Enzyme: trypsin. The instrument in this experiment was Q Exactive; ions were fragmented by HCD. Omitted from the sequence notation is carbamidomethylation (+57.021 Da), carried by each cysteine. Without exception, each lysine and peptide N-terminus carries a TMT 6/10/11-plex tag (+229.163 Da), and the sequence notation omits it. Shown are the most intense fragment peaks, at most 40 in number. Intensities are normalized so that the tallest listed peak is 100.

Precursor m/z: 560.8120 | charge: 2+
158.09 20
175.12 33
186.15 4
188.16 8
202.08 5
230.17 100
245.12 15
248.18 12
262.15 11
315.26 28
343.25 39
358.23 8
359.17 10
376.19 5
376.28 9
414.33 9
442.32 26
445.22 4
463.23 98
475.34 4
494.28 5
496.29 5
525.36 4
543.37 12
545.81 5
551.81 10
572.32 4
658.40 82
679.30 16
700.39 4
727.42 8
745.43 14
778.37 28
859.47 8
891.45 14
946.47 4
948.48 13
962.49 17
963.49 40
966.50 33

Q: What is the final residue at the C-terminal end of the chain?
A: Arginine (R).

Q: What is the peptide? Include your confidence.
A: IVTDSNSR
Confidence in the match: confident, 99%

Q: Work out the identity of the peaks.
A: 175.12 y1; 262.15 y2; 376.19 y3; 463.23 y4; 679.30 y6; 778.37 y7; 343.25 b1; 442.32 b2; 543.37 b3; 658.40 b4; 745.43 b5; 859.47 b6; 158.09 y1-NH3; 245.12 y2-NH3; 359.17 y3-NH3; 445.22 y4-H2O; 525.36 b3-H2O; 727.42 b5-H2O; 315.26 a1; 414.33 a2; 551.81 parent-H2O(2+); 202.08 internal SN; 230.17 cleaved tag

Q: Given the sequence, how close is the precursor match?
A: The m/z calculates to 560.8116, so the error is +0.7 ppm.